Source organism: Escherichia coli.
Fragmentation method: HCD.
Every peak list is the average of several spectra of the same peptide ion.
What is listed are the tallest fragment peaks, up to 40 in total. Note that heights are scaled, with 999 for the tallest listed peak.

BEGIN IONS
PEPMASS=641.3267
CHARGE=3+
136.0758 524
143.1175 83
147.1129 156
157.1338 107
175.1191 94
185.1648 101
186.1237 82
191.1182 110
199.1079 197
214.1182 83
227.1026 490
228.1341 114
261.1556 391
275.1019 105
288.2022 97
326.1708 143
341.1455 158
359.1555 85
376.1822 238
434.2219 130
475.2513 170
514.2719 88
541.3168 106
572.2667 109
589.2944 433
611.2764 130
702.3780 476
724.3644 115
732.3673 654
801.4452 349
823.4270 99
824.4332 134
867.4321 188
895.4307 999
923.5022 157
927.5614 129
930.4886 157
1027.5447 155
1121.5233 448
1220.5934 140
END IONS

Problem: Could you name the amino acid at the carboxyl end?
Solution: It is lysine (K).

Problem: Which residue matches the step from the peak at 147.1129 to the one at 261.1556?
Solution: Observed 114.0427, residue mass 114.0429, matched to asparagine (N).

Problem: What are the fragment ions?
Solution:
y1+ +K: 147.11
y2+ +N: 261.16
y3+ +D: 376.18
y4+ +V: 475.25
y5+ +N: 589.29
y6+ +L: 702.38
y7+ +V: 801.45
y8+ +E: 930.49
y9+ +P: 1027.54
y9++: 514.27
b6+: 732.37
b7+ +Y: 895.43
b9+ +PE: 1121.52
b10+ +V: 1220.59
b12++ +LN: 724.36
y3-NH3+: 359.16
y5-NH3+: 572.27
a2+: 191.12
a7+: 867.43
int(NV-CO): 186.12
int(PE-CO): 199.11
int(NV): 214.12
int(PE): 227.10
int(LN): 228.13
int(PEV): 326.17
immonium Y: 136.08

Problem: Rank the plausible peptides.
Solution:
1. FALRDEYPEVLNVDNK, 99%

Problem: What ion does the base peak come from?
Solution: Assignment for m/z 895.4307: b7+, i.e. the first 7 residues (FALRDEY), charge 1+.

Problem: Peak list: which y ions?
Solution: y1, y2, y3, y4, y5, y6, y7, y8 and y9.

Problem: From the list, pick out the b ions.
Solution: b6, b7, b9, b10 and b12.